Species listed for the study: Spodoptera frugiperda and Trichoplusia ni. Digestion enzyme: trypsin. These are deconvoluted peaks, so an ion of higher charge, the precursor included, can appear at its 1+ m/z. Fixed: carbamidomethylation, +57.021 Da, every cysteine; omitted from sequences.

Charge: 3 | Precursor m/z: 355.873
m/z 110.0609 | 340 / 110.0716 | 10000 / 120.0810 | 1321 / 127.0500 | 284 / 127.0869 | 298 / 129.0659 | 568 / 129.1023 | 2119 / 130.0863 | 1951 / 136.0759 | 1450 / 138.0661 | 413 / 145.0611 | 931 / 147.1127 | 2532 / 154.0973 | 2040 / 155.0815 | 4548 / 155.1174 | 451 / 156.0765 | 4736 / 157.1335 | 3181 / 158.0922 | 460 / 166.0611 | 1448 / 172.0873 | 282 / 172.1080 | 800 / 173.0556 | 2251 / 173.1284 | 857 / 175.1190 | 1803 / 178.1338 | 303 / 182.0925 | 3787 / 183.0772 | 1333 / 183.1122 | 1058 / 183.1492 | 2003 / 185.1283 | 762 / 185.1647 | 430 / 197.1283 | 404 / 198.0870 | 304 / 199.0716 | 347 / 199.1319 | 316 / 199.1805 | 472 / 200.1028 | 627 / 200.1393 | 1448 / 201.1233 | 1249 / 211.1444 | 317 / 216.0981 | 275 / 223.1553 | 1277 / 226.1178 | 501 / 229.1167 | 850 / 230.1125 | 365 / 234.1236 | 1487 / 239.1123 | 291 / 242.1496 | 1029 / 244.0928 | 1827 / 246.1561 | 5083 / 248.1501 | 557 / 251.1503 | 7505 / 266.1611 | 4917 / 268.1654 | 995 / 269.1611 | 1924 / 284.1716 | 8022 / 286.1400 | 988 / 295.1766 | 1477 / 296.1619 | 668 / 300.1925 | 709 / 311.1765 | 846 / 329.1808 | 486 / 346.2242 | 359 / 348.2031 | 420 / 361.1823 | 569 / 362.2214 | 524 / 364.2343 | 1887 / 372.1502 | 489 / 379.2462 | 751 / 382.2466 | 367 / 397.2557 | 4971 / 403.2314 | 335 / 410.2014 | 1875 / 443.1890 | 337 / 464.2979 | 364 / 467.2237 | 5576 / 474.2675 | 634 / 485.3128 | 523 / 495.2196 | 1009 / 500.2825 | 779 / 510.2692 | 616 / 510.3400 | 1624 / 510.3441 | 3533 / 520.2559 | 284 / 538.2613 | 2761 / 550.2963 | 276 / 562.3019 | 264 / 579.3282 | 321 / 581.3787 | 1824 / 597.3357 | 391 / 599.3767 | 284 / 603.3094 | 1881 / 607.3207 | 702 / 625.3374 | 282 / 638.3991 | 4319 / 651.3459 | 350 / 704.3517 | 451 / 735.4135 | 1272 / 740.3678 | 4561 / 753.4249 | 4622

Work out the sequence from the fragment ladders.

Precursor m/z 355.873, charge 3+, neutral mass 1064.597 Da.

y ladder, read from the C-terminal end, beginning with water plus a proton (19.018):
y1 147.1127: +128.0949 = K
y2 284.1716: +137.0589 = H
y3 397.2557: +113.0841 = L/I
y4 510.3400: +113.0843 = L/I
y5 581.3787: +71.0387 = A
y6 638.3991: +57.0204 = G
y7 753.4249: +115.0258 = D
Difference between MH+ and the last y ion: 312.18 = a gap of unknown composition

Partial sequence: <gap 312.18>DGALLHK. Leu and Ile weigh the same, so both are written L.

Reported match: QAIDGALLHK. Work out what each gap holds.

- QAI: calculated 312.180, observed 312.18
Peptide mass: 1064.598 Da (calculated).

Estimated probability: 99%
Assignments: Imm-H at 110.0716; y2 at 284.1716; b5-H2O at 467.2237; y3 at 397.2557; y2-H2O at 266.1611; y7 at 753.4249; y6 at 638.3991; b2-H2O at 182.0925; b6-H2O at 538.2613; y1 at 147.1127; y1-H2O at 129.1023; y1-NH3 at 130.0863; internal-LLH at 364.2343; b4-H2O at 410.2014; internal-DGA at 244.0928; y5 at 581.3787; y4 at 510.3400; b3-H2O at 295.1766; b2-NH3 at 183.0772; y7-H2O at 735.4135; internal-GAL at 242.1496; internal-IDG at 286.1400; a2 at 172.1080; y3-H2O at 379.2462; b3-NH3 at 296.1619; b2 at 200.1028; b7-H2O at 651.3459; y3 2+ at 199.1319